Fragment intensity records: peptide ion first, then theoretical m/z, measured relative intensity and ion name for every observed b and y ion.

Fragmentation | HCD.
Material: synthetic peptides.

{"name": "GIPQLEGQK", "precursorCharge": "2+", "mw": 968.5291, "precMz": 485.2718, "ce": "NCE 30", "masses": [147.113, 171.113, 332.193, 400.219, 461.235, 574.320, 702.378, 799.431], "heights": [5, 4, 5, 100, 5, 17, 9, 30], "annotation": ["y1", "b2", "y3", "y7++", "y4", "y5", "y6", "y7"]}

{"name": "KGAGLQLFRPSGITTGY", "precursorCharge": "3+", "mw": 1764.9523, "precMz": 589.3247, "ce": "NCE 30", "masses": [182.081, 186.124, 239.103, 257.161, 278.166, 314.182, 340.150, 427.266, 441.198, 486.293, 555.325, 578.335, 606.846, 663.388, 668.409, 713.912, 764.436, 792.946, 795.388, 815.477, 971.578], "heights": [100, 2, 77, 2, 1, 2, 19, 6, 5, 8, 4, 2, 40, 69, 3, 71, 56, 76, 1, 2, 3], "annotation": ["y1", "b2", "y2", "b3", "b6++", "b4", "y3", "b5", "y4", "b9++", "b6", "b11++", "b12++", "b13++", "b7", "b14++", "b15++", "b16++", "y8", "b8", "b9"]}

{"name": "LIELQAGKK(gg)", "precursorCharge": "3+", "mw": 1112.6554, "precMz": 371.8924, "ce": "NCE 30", "masses": [195.129, 227.175, 261.156, 323.188, 356.218, 379.730, 389.251, 446.272, 469.302, 517.309, 645.368, 758.452, 887.495], "heights": [2, 46, 37, 2, 29, 3, 66, 55, 5, 100, 18, 15, 6], "annotation": ["y2++", "b2", "y1", "y5++", "b3", "y6++", "y2", "y3", "b4", "y4", "y5", "y6", "y7"]}

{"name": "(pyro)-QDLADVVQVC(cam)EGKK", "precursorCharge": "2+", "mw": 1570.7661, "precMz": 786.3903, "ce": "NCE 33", "masses": [147.113, 227.066, 275.208, 332.229, 340.150, 411.187, 424.718, 461.272, 474.253, 523.787, 526.214, 581.300, 616.819, 621.302, 625.283, 720.371, 724.351, 848.429, 947.498, 951.478, 1046.566, 1161.593, 1232.630], "heights": [12, 1, 3, 12, 59, 49, 2, 9, 5, 6, 100, 6, 6, 33, 24, 31, 6, 45, 62, 1, 18, 20, 4], "annotation": ["y1", "b2", "y2", "y3", "b3", "b4", "y7++", "y4", "y8++", "y9++", "b5", "y10++", "y11++", "y5", "b6", "y6", "b7", "y7", "y8", "b9", "y9", "y10", "y11"]}

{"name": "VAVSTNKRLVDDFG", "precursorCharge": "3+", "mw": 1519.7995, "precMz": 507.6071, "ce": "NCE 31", "masses": [171.113, 223.108, 270.181, 357.213, 485.296, 534.830, 582.804, 592.343, 626.320, 649.857, 675.854, 711.373, 723.391, 821.415, 1063.553, 1251.633], "heights": [31, 10, 4, 1, 2, 2, 3, 6, 14, 100, 34, 30, 2, 1, 1, 1], "annotation": ["b2", "y2", "b3", "b4", "b9++", "b10++", "y10++", "b11++", "y11++", "b12++", "y12++", "y13++", "b13++", "y7", "y9", "y11"]}

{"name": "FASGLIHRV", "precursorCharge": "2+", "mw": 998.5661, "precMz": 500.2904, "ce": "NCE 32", "masses": [219.113, 262.669, 274.187, 306.145, 319.211, 347.722, 363.166, 391.238, 411.246, 426.756, 441.751, 476.250, 524.330, 637.414, 694.436, 781.468, 852.505], "heights": [34, 4, 11, 4, 4, 9, 2, 25, 38, 12, 3, 3, 43, 11, 29, 100, 26], "annotation": ["b2", "y4++", "y2", "b3", "y5++", "y6++", "b4", "y7++", "y3", "y8++", "b8++", "b5", "y4", "y5", "y6", "y7", "y8"]}

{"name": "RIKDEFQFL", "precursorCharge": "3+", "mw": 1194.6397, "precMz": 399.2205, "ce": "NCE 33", "masses": [132.102, 257.161, 270.192, 279.170, 321.682, 395.216, 398.287, 459.246, 513.314, 642.357, 789.425, 917.484], "heights": [100, 8, 45, 18, 14, 46, 18, 17, 57, 52, 42, 18], "annotation": ["y1", "b4++", "b2", "y2", "b5++", "b6++", "b3", "b7++", "b4", "b5", "b6", "b7"]}

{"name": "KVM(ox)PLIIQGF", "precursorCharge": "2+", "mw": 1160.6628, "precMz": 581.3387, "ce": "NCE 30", "masses": [166.086, 223.108, 228.171, 293.175, 349.717, 351.166, 375.206, 406.259, 464.250, 470.288, 498.799, 585.343, 698.427, 787.471, 811.511, 939.570, 996.591], "heights": [49, 57, 1, 5, 5, 17, 17, 7, 9, 1, 6, 15, 100, 6, 59, 27, 7], "annotation": ["y1", "y2", "b2", "b5++", "b6++", "y3", "b3", "b7++", "y4", "b8++", "b9++", "b5", "b6", "y7", "b7", "b8", "b9"]}

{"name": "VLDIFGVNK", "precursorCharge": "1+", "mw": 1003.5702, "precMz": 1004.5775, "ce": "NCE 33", "masses": [147.113, 261.156, 328.187, 360.224, 417.246, 441.271, 564.314, 645.361, 677.398, 792.425], "heights": [13, 54, 100, 21, 83, 18, 64, 30, 32, 21], "annotation": ["y1", "y2", "b3", "y3", "y4", "b4", "y5", "b6", "y6", "y7"]}

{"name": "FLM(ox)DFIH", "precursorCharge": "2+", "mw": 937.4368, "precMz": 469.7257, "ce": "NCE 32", "masses": [156.077, 261.160, 269.161, 339.649, 396.191, 408.195, 416.229, 523.222, 531.256, 670.291, 678.292, 791.376], "heights": [100, 18, 29, 2, 12, 2, 14, 19, 26, 2, 66, 18], "annotation": ["y1", "b2", "y2", "y5++", "y6++", "b3", "y3", "b4", "y4", "b5", "y5", "y6"]}

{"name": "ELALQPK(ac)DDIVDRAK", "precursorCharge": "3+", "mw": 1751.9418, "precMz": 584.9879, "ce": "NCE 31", "masses": [243.134, 314.171, 374.251, 489.278, 526.767, 551.299, 588.346, 599.825, 663.854, 701.430, 720.396, 755.915, 816.457, 931.484, 1101.590, 1198.643], "heights": [5, 4, 4, 3, 1, 5, 5, 100, 5, 4, 5, 12, 5, 8, 2, 13], "annotation": ["b2", "b3", "y3", "y4", "b9++", "y9++", "y5", "y10++", "y11++", "y6", "y12++", "y13++", "y7", "y8", "y9", "y10"]}

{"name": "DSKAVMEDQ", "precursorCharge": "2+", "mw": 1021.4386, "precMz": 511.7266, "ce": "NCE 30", "masses": [147.076, 203.066, 262.103, 331.161, 391.146, 402.198, 501.267, 632.307, 761.350, 876.377], "heights": [100, 13, 89, 15, 15, 51, 85, 42, 18, 46], "annotation": ["y1", "b2", "y2", "b3", "y3", "b4", "b5", "b6", "b7", "b8"]}

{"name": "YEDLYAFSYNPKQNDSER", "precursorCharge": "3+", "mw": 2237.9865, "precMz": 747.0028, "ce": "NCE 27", "masses": [175.119, 293.113, 304.162, 391.194, 408.140, 487.239, 506.221, 521.224, 544.260, 620.263, 625.792, 669.308, 684.288, 742.842, 748.322, 755.325, 778.360, 859.892, 916.434, 973.948, 989.425, 1038.469, 1087.513, 1250.576, 1337.608, 1484.676, 1555.714], "heights": [5, 23, 1, 9, 38, 1, 3, 8, 100, 11, 25, 8, 4, 11, 15, 4, 11, 12, 3, 7, 2, 3, 75, 10, 14, 6, 3], "annotation": ["y1", "b2", "y2", "y3", "b3", "y8++", "y4", "b4", "y9++", "y5", "y10++", "y11++", "b5", "y12++", "y6", "b6", "y13++", "y14++", "y15++", "y16++", "b8", "y17++", "y9", "y10", "y11", "y12", "y13"]}